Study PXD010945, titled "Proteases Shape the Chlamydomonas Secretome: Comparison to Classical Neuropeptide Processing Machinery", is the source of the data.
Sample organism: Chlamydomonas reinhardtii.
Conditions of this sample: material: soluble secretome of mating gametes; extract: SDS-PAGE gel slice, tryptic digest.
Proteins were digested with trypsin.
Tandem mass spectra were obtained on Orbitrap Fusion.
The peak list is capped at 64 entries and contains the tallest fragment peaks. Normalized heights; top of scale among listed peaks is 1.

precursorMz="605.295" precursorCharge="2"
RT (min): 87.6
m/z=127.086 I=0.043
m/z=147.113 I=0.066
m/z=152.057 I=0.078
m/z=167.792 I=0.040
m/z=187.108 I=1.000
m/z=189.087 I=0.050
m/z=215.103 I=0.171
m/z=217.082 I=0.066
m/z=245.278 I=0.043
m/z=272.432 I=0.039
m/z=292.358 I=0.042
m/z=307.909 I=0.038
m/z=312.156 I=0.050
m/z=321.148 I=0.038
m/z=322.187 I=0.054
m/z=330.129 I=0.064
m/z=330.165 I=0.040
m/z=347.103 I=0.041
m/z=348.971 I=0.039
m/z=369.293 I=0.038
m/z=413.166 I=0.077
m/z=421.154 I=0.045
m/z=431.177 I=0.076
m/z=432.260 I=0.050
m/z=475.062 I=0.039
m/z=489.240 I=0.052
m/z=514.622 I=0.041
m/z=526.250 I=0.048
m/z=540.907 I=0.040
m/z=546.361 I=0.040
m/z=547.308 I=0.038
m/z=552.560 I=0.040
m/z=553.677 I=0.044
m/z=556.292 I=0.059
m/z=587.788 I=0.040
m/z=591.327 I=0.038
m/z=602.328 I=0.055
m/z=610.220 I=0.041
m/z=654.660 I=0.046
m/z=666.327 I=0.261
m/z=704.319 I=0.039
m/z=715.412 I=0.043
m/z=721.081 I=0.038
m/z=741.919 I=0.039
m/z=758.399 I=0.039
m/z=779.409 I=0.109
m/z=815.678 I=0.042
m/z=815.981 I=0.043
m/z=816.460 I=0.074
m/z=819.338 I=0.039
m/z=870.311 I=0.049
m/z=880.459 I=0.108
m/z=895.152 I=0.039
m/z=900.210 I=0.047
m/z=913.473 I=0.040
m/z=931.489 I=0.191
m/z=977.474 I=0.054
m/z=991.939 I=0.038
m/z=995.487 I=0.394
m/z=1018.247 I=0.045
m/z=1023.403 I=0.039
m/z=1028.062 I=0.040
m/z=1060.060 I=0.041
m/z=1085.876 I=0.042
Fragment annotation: 147.113: y_1, 187.108: a_2, 189.087: int DT-CO, 215.103: b_2, 217.082: int DT, 312.156: int DTL-H2O, 330.129: b_3, 330.165: int DTL, 413.166: b_4-H2O, 421.154: int SM[+15.9949]W, 431.177: b_4, 432.260: y_3, 489.240: y_8-H2O^2, 526.250: b_5-H2O, 602.328: y_5-CH4SO, 666.327: y_5, 715.412: y_6-CH4SO, 779.409: y_6, 816.460: y_7-CH4SO, 880.459: y_7, 931.489: y_8-CH4SO, 977.474: y_8-H2O, 995.487: y_8
Top candidate: DVDTLSM[+15.9949]WVK
Match confidence: 0.99
Next best: none found
Mods: oxidation on M7
Chemical formula: C53H84N12O18S
Theoretical neutral mass: 1208.5747 Da
Bond coverage: 6 of 9